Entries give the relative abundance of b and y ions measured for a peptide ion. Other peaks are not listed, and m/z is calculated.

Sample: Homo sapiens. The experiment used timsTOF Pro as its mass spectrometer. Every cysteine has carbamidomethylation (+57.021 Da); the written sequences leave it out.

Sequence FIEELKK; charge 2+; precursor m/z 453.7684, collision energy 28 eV
[275.2078, 55] <y2>
[388.2918, 61] <y3>
[390.2024, 25] <b3>
[517.3344, 67] <y4>
[519.2449, 41] <b4>
[632.3290, 23] <b5>
[646.3770, 100] <y5>
[759.4611, 54] <y6>

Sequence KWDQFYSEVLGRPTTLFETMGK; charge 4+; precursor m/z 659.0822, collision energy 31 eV
[430.2085, 43] <b3>
[558.2671, 91] <b4>
[565.2650, 46] <y5>
[669.3477, 97] <y12^2>
[705.3355, 95] <b5>
[712.3334, 28] <y6>
[725.8898, 7] <y13^2>
[775.4240, 97] <y14^2>
[839.9453, 70] <y15^2>
[868.3988, 57] <b6>
[883.4613, 73] <y16^2>
[904.9520, 100] <b15^2>
[955.4308, 63] <b7>
[1084.4734, 61] <b8>
[1124.5657, 62] <y10>
[1183.5419, 48] <b9>

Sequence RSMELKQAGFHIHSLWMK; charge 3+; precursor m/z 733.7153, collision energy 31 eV
[437.2342, 51] <b7^2>
[526.2789, 37] <y8^2>
[574.7977, 24] <b10^2>
[599.8131, 100] <y9^2>
[663.8424, 50] <y11^2>
[664.3487, 20] <y5>
[873.4611, 36] <b7>
[1001.5197, 26] <b9>
[1051.5505, 14] <y8>
[1148.5881, 46] <b10>
[1198.6190, 13] <y9>
[1326.6776, 28] <y11>

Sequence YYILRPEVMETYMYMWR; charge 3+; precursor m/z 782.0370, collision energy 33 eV
[492.2387, 35] <y3>
[590.2517, 47] <y8^2>
[655.3021, 58] <y4>
[709.4032, 38] <b5>
[818.3538, 67] <y12^2>
[952.9464, 39] <y14^2>
[1009.4885, 100] <y15^2>
[1050.4536, 22] <y7>
[1091.0201, 43] <y16^2>
[1179.4962, 37] <y8>

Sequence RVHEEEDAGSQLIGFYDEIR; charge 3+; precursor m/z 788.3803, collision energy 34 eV
[288.2030, 42] <y2>
[393.2357, 72] <b3>
[417.2456, 55] <y3>
[448.1989, 32] <b7^2>
[483.7174, 78] <b8^2>
[512.2281, 100] <b9^2>
[522.2783, 49] <b4>
[532.2725, 32] <y4>
[555.7441, 42] <b10^2>
[563.3006, 46] <y9^2>
[619.7734, 45] <b11^2>
[627.3299, 41] <y10^2>
[651.3209, 28] <b5>
[670.8459, 83] <y11^2>
[676.3155, 89] <b12^2>
[695.3359, 15] <y5>
[732.8575, 49] <b13^2>
[792.3887, 27] <y14^2>
[842.4043, 52] <y6>
[856.9099, 44] <y15^2>
[895.3904, 47] <b7>
[899.4258, 45] <y7>
[921.4312, 27] <y16^2>
[966.4276, 49] <b8>
[1012.5098, 30] <y8>
[1023.4490, 27] <b9>
[1110.4811, 31] <b10>
[1125.5939, 29] <y9>
[1238.5397, 28] <b11>
[1340.6844, 34] <y11>

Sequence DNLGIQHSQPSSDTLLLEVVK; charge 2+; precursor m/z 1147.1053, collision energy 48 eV
[587.3763, 84] <y5>
[641.3253, 100] <b6>
[778.3842, 58] <b7>
[865.4163, 36] <b8>
[914.5921, 69] <y8>
[993.4749, 88] <b9>
[1177.5596, 61] <b11>

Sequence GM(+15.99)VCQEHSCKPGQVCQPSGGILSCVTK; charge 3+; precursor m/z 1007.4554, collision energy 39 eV
[721.2644, 100] <b6>
[945.3553, 42] <b8>
[951.8893, 70] <b16^2>
[958.4901, 76] <y18^2>
[1000.4157, 53] <b17^2>
[1118.5874, 77] <y11>
[1150.5509, 21] <y21^2>
[1246.6460, 67] <y12>
[1257.5532, 73] <b23^2>

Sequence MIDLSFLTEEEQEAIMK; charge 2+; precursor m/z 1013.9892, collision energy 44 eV
[360.1588, 100] <b3>
[462.2745, 36] <y4>
[473.2428, 42] <b4>
[560.2748, 30] <b5>
[707.3433, 5] <b6>
[719.3756, 29] <y6>
[820.4274, 20] <b7>
[921.4750, 20] <b8>
[977.4608, 38] <y8>
[1106.5034, 34] <y9>
[1207.5511, 31] <y10>
[1320.6351, 26] <y11>
[1467.7036, 37] <y12>
[1554.7356, 38] <y13>
[1565.7040, 38] <b13>

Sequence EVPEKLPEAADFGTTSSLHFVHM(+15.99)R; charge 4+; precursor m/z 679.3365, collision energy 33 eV
[455.2137, 62] <b4>
[459.2133, 100] <y3>
[615.8060, 90] <y10^2>
[666.3299, 53] <y11^2>
[705.3501, 64] <y5>
[825.8883, 76] <y14^2>
[842.4090, 54] <y6>
[1009.9731, 61] <y18^2>
[1066.5151, 35] <y19^2>
[1129.5571, 84] <y9>

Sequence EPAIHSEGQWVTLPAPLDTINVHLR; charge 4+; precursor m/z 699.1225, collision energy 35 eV
[288.2030, 53] <y2>
[425.2619, 87] <y3>
[426.7561, 88] <y7^2>
[524.3303, 79] <y4>
[540.8116, 100] <y9^2>
[568.2620, 44] <b10^2>
[589.3380, 68] <y10^2>
[624.8566, 59] <y11^2>
[635.3148, 54] <b6>
[638.3733, 64] <y5>
[668.3200, 33] <b12^2>
[673.3830, 84] <y12^2>
[729.9250, 53] <y13^2>
[751.4573, 55] <y6>
[764.3574, 52] <b7>
[773.3884, 6] <b14^2>
[821.3788, 56] <b8>
[852.5050, 59] <y7>
[949.4374, 32] <b9>
[967.5320, 81] <y8>
[1080.6160, 21] <y9>
[1135.5167, 40] <b10>
[1177.6688, 61] <y10>
[1248.7059, 26] <y11>
[1335.6328, 35] <b12>
[1345.7587, 52] <y12>

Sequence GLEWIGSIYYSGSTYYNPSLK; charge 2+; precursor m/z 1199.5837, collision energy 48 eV
[300.1554, 88] <b3>
[486.2347, 98] <b4>
[558.3246, 99] <y5>
[599.3188, 100] <b5>
[656.3402, 64] <b6>
[1129.5524, 55] <y10>
[1379.6478, 90] <y12>

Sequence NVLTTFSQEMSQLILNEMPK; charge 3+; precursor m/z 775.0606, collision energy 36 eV
[375.2061, 17] <y3>
[428.2504, 33] <b4>
[504.2487, 100] <y4>
[618.2916, 47] <y5>
[731.3756, 36] <y6>
[763.3985, 41] <b7>
[844.4597, 50] <y7>
[957.5438, 25] <y8>
[1020.4996, 28] <b9>
[1085.6023, 27] <y9>
[1151.5402, 54] <b10>
[1238.5721, 32] <b11>
[1432.7174, 31] <y12>